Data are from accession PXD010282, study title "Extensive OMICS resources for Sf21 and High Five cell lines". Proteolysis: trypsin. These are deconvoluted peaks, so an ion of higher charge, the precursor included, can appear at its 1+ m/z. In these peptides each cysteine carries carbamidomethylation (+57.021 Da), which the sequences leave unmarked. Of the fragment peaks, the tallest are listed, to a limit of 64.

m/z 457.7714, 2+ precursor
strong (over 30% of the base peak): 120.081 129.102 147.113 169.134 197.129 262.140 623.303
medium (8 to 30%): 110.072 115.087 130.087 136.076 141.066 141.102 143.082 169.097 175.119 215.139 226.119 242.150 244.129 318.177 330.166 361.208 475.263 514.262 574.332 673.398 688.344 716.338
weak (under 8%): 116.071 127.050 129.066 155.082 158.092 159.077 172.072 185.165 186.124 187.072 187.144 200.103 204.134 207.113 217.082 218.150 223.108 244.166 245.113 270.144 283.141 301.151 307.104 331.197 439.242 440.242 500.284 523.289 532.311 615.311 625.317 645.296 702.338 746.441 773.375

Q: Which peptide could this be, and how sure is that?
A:
- PATLTINGK (90%)

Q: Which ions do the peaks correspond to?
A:
129.102,y1-18
147.113,y1
141.102,a2
130.087,y1-17
242.150,a3
169.097,b2
318.177,y3
204.134,y2
532.311,y5
301.151,y3-17
270.144,b3
746.441,y7
186.124,y2-18

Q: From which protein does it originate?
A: Constitutive coactivator of PPAR-gamma-like protein 1 isoform X11 (LOC118262160, A0A9R0E2I7, Spodoptera frugiperda), residues 852 to 860 (not unique: other genes encoding it, 1).

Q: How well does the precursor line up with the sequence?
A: From the calculated m/z, 457.7689, an error of +5.4 ppm follows.